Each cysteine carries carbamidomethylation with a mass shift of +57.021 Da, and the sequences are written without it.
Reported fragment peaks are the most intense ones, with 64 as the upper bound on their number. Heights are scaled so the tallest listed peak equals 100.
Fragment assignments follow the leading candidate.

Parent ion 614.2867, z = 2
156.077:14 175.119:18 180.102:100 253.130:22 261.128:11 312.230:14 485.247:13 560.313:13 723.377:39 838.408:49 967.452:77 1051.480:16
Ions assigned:
175.12,y(1)
560.31,y(5)
723.38,y(6)
838.41,y(7)
967.45,y(8)
261.13,b(2)
Call: IM(ox)EDYGNTLR - high, 99%
Formula: C51H82N14O19S
Share of listed intensity explained: 54%
Bond coverage: 5 of 9
Protein match: Uncharacterized protein (PA3515, Q9HY94)
Position in protein: 19-28
Precursor neutral mass: 1226.559 Da
Order not shown by the fragments: I1-M2, G6-L9

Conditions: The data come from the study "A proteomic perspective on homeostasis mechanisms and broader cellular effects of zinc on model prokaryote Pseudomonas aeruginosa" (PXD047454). The sample material stems from Pseudomonas aeruginosa PAO1. Cell pellets lysed in HEPES/SDS, benzonase, DTT/iodoacetamide, magnetic bead (SP3-like) clean-up, trypsin digestion; C18 nanoLC 240-min gradient on Q Exactive, DDA top10 and DIA 24 m/z windows. Sample conditions: material: cells; medium: M9 minimal medium; time: 16 h (mid-log phase). Proteins were cut into peptides with trypsin. Instrument for these spectra: Q Exactive.